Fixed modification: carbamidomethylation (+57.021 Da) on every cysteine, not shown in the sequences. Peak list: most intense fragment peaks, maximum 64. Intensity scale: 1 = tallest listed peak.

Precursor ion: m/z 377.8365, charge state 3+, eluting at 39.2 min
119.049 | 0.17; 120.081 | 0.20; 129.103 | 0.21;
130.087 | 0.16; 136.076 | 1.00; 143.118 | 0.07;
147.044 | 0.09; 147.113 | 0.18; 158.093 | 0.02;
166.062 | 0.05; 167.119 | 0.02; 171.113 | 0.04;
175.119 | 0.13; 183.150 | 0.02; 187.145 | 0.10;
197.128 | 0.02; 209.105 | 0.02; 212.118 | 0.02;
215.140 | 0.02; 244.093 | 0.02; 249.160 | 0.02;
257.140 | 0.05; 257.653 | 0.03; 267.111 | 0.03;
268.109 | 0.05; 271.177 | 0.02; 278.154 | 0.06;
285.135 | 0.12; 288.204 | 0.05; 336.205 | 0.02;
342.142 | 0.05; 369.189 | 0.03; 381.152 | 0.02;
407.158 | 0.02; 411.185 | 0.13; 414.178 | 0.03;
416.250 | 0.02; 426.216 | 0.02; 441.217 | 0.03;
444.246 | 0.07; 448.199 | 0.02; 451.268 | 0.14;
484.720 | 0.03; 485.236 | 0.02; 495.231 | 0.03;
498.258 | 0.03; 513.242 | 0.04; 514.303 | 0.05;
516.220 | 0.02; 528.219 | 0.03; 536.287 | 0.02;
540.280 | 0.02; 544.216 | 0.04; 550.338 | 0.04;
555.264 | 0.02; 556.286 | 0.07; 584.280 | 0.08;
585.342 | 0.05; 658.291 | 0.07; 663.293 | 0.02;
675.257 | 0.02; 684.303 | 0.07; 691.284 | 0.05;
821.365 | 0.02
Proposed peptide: YFHENYMK (0.99)
PTMs: none
Chemical formula: C53H70N12O14S
Theoretical neutral mass: 1130.4855 Da
Mass error: +1.9 ppm
Explained intensity: 58%
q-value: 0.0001
Precursor neutral mass: 1130.488 Da
Order not fixed by the main ion series: none
Labelled peaks: {"136.08": "imm. Y", "129.10": "y1-H2O+", "120.08": "imm. F", "147.11": "y1+", "130.09": "y1-NH3+", "411.19": "y6++", "285.14": "internal-FH", "684.30": "y5+", "278.15": "y2+", "691.28": "b5+", "257.14": "internal-FH-CO", "544.22": "internal-HENY", "267.11": "internal-HE", "528.22": "internal-FHEN", "414.18": "internal-FHE", "441.22": "y3+", "484.72": "y7++", "381.15": "internal-HEN", "244.09": "internal-EN", "663.29": "a5+", "448.20": "b3+", "407.16": "internal-ENY", "821.37": "y6+", "555.26": "y4+"}

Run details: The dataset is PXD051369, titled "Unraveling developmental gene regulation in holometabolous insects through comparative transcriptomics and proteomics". The biological material was derived from Bombyx mori. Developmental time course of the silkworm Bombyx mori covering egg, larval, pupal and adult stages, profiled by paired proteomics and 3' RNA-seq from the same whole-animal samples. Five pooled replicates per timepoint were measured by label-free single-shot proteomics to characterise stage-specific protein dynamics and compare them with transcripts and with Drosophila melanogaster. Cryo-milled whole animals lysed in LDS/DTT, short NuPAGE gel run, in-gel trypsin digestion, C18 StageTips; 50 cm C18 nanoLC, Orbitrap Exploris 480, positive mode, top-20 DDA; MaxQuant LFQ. The sample: material: whole animal; time: pupa, day 3 post-pupation; stage: pupa. Protease used: trypsin. Fragment spectra were generated by HCD and measured on Orbitrap Exploris 480.